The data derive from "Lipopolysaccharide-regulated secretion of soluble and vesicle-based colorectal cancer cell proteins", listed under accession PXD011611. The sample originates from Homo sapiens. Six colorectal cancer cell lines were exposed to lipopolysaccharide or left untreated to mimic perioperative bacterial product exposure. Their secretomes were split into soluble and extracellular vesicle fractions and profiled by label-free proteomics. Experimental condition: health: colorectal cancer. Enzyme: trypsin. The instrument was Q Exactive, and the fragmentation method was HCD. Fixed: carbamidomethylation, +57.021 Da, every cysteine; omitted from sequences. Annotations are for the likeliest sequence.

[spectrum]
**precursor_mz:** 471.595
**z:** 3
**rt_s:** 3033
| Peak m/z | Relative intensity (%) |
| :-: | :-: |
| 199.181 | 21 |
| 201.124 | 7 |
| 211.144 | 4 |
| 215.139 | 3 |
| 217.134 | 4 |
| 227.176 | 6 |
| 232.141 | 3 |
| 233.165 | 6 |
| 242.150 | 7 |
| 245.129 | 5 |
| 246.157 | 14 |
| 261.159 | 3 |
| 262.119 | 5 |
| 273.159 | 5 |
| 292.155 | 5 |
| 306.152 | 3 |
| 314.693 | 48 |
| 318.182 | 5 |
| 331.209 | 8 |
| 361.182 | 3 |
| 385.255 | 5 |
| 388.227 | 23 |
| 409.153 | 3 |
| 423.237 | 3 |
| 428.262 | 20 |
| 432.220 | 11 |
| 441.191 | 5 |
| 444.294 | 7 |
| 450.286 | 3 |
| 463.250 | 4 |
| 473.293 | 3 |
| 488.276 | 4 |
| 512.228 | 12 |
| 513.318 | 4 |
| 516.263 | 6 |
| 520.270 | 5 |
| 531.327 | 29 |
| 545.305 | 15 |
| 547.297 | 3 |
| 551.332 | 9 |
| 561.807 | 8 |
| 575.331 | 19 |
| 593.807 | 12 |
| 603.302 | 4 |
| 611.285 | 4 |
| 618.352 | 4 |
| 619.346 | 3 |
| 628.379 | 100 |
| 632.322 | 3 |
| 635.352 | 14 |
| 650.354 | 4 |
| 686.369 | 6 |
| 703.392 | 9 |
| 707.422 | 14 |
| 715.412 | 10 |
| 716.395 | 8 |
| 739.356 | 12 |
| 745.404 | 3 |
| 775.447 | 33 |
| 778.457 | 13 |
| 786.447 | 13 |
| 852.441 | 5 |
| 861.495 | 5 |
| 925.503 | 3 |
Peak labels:
y3: 450.286
y4: 551.332
y6: 707.422
y7: 778.457
y8: 925.503
y8++: 463.250
y9++: 520.270
y10++: 593.807
y11++: 650.354
b2: 227.176
y3-NH3++: 217.134
y8-CH4SO: 861.495
y9-CH4SO++: 488.276
y10-CH4SO++: 561.807
y11-CH4SO++: 618.352
a2: 199.181
Assignment: LLFNM(+15.99)AGVTFRK
Estimated confidence: 0.99
PTMs: oxidation on M5
Elemental formula: C65H105N17O16S
Calculated monoisotopic mass: 1411.7646 Da
Intensity explained: 18%
Bonds covered: 8 of 11
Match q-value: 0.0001
Organism: Homo sapiens
Order not shown by the fragments: G7-V8, F10-K12